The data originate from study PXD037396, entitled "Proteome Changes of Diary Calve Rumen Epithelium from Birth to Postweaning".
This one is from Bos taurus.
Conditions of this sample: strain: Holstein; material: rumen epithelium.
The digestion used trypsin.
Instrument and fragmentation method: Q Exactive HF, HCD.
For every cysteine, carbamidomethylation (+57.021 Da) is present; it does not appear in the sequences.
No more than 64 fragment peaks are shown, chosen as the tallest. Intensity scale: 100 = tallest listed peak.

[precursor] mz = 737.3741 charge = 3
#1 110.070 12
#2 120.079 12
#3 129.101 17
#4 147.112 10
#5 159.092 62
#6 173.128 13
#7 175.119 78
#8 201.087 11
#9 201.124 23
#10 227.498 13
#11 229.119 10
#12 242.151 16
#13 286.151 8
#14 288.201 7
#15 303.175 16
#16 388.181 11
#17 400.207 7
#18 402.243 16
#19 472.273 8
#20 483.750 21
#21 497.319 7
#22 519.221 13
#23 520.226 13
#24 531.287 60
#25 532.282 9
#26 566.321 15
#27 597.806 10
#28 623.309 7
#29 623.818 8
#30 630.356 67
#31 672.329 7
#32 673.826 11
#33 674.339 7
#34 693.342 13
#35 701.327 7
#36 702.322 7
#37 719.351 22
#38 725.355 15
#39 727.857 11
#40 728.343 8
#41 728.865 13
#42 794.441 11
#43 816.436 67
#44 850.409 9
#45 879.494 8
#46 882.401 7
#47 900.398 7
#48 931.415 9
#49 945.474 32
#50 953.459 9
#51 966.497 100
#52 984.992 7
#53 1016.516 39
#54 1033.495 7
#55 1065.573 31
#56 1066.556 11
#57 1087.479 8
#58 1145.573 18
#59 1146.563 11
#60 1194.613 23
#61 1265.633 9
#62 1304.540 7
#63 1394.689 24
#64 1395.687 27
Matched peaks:
ion	m/z
y1 +R	175.119
y2 +Q	303.175
y3 +V	402.243
y4 +E	531.287
y5 +V	630.356
y6 +W	816.436
y7 +E	945.474
y8 +A	1016.516
y9 +E	1145.573
y17^2	984.992
b2 +LQ	242.151
b4 +VR	497.319
b7 +PAE	794.441
b9 +GD	966.497
b9^2	483.750
b10 +V	1065.573
b11 +E	1194.613
b11^2	597.806
b12 +A	1265.633
b13 +E	1394.689
y2-NH3	286.151
y6-NH3^2	400.207
int AE	201.087
int VE-CO	201.124
int VE	229.119
imm W	159.092
b13 M+1	1395.687
Interpretation: LQVRPAEGDVEAEWVEVQR (firm)
Mass error: -5.5 ppm; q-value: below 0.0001; Neutral mass: 2209.100 Da; Order taken from the database: L1-Q2, V3-R4, P5-E7, G8-D9